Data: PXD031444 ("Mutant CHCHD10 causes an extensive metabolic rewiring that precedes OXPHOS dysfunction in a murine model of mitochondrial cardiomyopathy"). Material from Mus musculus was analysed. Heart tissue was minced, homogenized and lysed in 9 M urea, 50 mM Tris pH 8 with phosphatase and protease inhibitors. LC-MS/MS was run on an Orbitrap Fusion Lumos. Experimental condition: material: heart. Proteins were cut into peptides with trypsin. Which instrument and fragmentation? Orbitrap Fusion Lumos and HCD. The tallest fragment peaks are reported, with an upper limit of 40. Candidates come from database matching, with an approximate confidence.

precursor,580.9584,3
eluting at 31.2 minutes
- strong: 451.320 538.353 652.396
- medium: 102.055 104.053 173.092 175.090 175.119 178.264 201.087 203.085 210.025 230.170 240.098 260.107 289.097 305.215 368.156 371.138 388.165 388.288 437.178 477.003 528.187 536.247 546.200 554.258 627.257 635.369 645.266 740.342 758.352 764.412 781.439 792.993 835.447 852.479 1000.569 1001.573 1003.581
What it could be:
1) EQQC[+57.0215]VIMAENSK[+304.2071], firm
PTMs: carbamidomethylation on C4 and a TMTpro tag on K12 | Calculated mass: 1739.8507 Da | Share of listed intensity explained: 71% | Backbone bonds with an ion: 8 of 11 | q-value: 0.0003 | Protein match: Plasminogen (Plg, P20918) | Observed mass: 1739.853 Da | Residues the ladder does not order: E1-C4
Peak labels: 451.32 y1 | 538.35 y2 | 652.40 y3 | 781.44 y4 | 852.48 y5 | 546.20 b4 | 645.27 b5 | 758.35 b6 | 635.37 y3-NH3 | 764.41 y4-NH3 | 835.45 y5-NH3 | 240.10 b2-H2O | 368.16 b3-H2O | 528.19 b4-H2O | 627.26 b5-H2O | 740.34 b6-H2O | 102.06 a1 | 173.09 int. AE-CO | 175.09 int. MA-CO | 201.09 int. AE | 203.09 int. MA | 260.11 int. C[+57.0215]V | 289.10 int. QC[+57.0215] | 388.17 int. QC[+57.0215]V | 104.05 M immonium | 305.22 tag ion